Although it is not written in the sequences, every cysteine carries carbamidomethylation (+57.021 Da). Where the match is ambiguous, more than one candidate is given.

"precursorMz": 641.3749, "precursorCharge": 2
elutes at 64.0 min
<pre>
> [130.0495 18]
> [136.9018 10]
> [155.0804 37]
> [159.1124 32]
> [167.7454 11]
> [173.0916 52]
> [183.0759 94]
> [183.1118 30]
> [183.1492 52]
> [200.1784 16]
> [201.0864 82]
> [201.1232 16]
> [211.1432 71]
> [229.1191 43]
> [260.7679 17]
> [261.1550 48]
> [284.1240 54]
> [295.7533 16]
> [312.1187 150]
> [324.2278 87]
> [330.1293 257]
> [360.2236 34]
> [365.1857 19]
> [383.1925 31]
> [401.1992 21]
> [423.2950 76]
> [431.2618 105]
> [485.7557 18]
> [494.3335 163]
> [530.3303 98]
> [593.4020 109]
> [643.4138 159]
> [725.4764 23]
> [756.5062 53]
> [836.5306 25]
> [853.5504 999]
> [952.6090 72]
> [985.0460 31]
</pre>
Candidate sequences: {"EAEVPIIVAVNK": "high, 99%"}
Modifications: none; Elemental formula: C58H100N14O18; Theoretical neutral mass: 1280.7340 Da; Mass error: +1.0 ppm; Intensity explained: 88%; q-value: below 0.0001; Protein: Translation initiation factor IF-2 (infB, P65133); Organism: Staphylococcus aureus; Measured neutral mass: 1280.735 Da
Fragment annotation: [(173.0916, "a2"), (183.0759, "b2-H2O"), (183.1492, "int(PI-CO)"), (201.0864, "b2"), (201.1232, "int(EV-CO)"), (211.1432, "int(PI)"), (229.1191, "int(EV)"), (261.1550, "y2"), (312.1187, "b3-H2O"), (324.2278, "int(PII)"), (330.1293, "b3"), (360.2236, "y3"), (423.2950, "int(VPII)"), (431.2618, "y4"), (494.3335, "int(PIIVA)"), (530.3303, "y5"), (593.4020, "int(PIIVAV)"), (643.4138, "y6"), (756.5062, "y7"), (836.5306, "y8-NH3"), (853.5504, "y8"), (952.6090, "y9")]

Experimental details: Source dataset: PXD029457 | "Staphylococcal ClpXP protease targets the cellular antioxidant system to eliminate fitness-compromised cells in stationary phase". Species sampled: Staphylococcus aureus. Protein digestion was performed with trypsin. Run on Orbitrap Fusion Lumos.